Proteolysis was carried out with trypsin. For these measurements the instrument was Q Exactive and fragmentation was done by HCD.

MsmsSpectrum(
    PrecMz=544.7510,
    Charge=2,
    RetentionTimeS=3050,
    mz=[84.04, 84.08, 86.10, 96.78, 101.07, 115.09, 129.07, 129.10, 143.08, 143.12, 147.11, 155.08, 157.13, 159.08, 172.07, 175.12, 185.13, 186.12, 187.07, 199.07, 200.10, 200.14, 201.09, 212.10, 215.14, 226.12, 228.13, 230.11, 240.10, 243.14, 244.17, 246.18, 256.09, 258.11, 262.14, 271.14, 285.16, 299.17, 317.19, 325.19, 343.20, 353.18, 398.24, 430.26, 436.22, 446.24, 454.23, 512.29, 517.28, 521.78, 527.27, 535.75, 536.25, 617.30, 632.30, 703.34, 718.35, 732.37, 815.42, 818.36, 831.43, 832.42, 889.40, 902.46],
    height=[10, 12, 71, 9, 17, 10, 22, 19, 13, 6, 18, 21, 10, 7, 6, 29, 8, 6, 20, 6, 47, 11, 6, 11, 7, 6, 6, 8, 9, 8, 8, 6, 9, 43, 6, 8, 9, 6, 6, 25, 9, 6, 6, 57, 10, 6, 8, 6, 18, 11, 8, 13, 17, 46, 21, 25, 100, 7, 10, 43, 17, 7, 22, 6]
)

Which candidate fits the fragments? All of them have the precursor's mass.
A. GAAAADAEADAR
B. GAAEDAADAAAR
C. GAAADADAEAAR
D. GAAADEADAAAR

Best fit: C

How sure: almost certain, 99%
Assigned peaks: 175.12 (y1+), 317.19 (y3+), 446.24 (y4+), 517.28 (y5+), 632.30 (y6+), 703.34 (y7+), 818.36 (y8+), 889.40 (y9+), 129.07 (b2+), 200.10 (b3+), 271.14 (b4+), 101.07 (a2+), 243.14 (a4+), 258.11 (internal-AAD), 84.04 (imm. E-H2O)